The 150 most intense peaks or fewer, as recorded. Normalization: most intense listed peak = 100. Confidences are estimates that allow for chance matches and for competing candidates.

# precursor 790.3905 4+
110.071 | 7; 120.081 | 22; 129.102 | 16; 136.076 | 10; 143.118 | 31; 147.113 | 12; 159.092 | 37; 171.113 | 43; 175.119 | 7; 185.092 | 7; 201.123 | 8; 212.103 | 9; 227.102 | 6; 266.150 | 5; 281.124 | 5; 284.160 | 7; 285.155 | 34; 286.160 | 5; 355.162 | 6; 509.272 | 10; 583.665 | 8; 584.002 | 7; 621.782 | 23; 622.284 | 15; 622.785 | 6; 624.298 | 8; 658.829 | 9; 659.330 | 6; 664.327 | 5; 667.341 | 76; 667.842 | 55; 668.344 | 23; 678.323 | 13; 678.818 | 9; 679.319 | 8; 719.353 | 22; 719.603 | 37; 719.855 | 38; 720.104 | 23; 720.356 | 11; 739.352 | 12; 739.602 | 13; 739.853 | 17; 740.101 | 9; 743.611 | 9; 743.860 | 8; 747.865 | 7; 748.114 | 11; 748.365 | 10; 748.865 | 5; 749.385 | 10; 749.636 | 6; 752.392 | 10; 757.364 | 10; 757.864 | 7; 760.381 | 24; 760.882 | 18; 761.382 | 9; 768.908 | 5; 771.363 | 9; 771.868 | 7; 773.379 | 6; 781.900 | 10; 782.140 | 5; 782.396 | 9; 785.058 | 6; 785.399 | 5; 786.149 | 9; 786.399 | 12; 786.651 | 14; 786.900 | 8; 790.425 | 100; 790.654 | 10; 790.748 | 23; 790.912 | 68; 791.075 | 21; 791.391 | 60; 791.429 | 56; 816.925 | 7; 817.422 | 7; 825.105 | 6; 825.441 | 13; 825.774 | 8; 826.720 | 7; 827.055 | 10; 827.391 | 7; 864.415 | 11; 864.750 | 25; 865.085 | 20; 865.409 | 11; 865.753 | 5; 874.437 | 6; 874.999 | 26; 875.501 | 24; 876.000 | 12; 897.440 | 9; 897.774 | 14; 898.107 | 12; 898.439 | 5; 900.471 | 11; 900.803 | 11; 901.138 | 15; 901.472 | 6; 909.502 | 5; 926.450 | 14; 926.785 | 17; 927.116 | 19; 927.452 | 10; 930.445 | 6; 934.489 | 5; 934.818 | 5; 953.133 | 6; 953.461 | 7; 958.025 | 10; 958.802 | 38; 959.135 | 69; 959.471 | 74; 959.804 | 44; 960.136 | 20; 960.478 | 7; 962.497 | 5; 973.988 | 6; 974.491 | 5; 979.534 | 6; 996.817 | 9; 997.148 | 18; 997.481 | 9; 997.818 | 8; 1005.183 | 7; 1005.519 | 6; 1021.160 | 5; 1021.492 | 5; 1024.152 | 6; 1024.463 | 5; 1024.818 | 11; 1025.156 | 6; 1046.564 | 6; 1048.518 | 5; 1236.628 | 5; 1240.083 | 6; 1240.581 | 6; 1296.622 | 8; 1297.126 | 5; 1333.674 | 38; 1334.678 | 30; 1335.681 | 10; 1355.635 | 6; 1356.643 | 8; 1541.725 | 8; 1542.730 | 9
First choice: VANPSVIC[Carbamidomethyl]SHFAQDLWPEQNIKDSFQK (prob. 99%)
Modified residues: carbamidomethylation on C8
Matched intensity: 54%
Peaks accounted for:
110.071 → immonium H
120.081 → immonium F
129.102 → y1-H2O
143.118 → a2
147.113 → y1
159.092 → immonium W
171.113 → b2
185.092 → internal-PS
212.103 → internal-NP
227.102 → internal-PE
266.150 → internal-PSV-H2O
284.160 → internal-PSV
285.155 → b3
286.160 → b3 13C
355.162 → internal-PEQ
509.272 → y4
624.298 → y5
658.829 → y11-NH3 2+
659.330 → y11-NH3 2+ 13C
667.341 → y11 2+
667.842 → y11 2+ 13C
668.344 → y11 2+ 13C2
719.353 → y24 4+
719.603 → y24 4+ 13C
719.855 → y24 4+ 13C2
720.104 → y24 4+ 13C3
747.865 → y25 4+
748.114 → y25 4+ 13C
748.365 → y25 4+ 13C2
752.392 → y6
760.381 → y12 2+
760.882 → y12 2+ 13C
761.382 → y12 2+ 13C2
773.379 → y19 3+
816.925 → y13 2+
817.422 → y13 2+ 13C
826.720 → y20 3+
827.055 → y20 3+ 13C
827.391 → y20 3+ 13C2
864.415 → y21 3+
864.750 → y21 3+ 13C
865.085 → y21 3+ 13C2
874.437 → y14 2+
897.440 → y22 3+
897.774 → y22 3+ 13C
898.107 → y22 3+ 13C2
898.439 → y22 3+ 13C3
926.450 → y23 3+
926.785 → y23 3+ 13C
927.116 → y23 3+ 13C2
927.452 → y23 3+ 13C3
958.802 → y24 3+
959.135 → y24 3+ 13C
959.471 → y24 3+ 13C2
959.804 → y24 3+ 13C3
962.497 → y8-NH3
973.988 → y16 2+
974.491 → y16 2+ 13C
996.817 → y25 3+
997.148 → y25 3+ 13C
997.481 → y25 3+ 13C2
997.818 → y25 3+ 13C3
1236.628 → y10
1333.674 → y11
1334.678 → y11 13C
1335.681 → y11 13C2

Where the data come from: Sample conditions: run type: standard. Frag. method: HCD. Origin: chemical peptide synthesis.